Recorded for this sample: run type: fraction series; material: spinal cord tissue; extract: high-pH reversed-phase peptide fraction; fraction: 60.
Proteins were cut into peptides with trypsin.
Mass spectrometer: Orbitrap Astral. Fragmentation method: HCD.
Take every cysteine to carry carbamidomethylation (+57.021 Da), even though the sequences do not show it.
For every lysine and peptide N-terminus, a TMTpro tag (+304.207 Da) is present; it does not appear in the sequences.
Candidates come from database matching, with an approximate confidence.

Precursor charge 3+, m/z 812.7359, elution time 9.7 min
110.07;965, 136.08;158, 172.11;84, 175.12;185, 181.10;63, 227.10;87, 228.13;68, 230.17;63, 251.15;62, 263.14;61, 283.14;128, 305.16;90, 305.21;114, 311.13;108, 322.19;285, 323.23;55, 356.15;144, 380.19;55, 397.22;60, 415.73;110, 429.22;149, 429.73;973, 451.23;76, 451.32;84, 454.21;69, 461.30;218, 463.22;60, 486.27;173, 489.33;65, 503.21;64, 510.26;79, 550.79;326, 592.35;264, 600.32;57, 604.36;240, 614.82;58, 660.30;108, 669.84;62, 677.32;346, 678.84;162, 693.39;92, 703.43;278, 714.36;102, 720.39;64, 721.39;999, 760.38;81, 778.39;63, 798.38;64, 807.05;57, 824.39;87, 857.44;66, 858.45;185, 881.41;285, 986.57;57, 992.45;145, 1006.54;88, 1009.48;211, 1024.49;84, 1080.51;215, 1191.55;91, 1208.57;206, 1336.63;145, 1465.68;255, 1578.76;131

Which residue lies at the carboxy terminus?
Arginine, R.

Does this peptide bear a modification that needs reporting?
No, nothing to report.

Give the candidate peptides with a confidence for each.
GVMEHLEQQAQGFPEEFR (prob. 99%)

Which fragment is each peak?
110.07	Imm-H
175.12	y_1
227.10	internal PE
251.15	internal HL
305.16	y_2-NH3
305.21	tag ion
322.19	y_2
356.15	internal PEE
380.19	internal EHL
429.73	b_5^2
451.23	y_3
461.30	b_2
486.27	b_6^2
503.21	internal FPEE
550.79	b_7^2
592.35	b_3
614.82	b_8^2
660.30	y_5-NH3
669.84	b_9-H2O^2
677.32	y_5
678.84	b_9^2
693.39	a_4
714.36	b_10^2
721.39	b_4
778.39	b_11^2
798.38	b_12-NH3^2
807.05	p-NH3^3
824.39	y_6
858.45	b_5
881.41	y_7
992.45	y_8-NH3
1009.48	y_8
1080.51	y_9
1191.55	y_10-NH3
1208.57	y_10
1336.63	y_11
1465.68	y_12
1578.76	y_13

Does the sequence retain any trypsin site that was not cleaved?
No missed sites.

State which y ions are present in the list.
y1, y2, y3, y5, y6, y7, y8, y9, y10, y11, y12 and y13.

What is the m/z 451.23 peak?
Peak m/z 451.23 -> y_3: the last 3 residues (EFR), charge 1+.

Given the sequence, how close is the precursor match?
Calc. m/z 812.7361, error -0.2 ppm.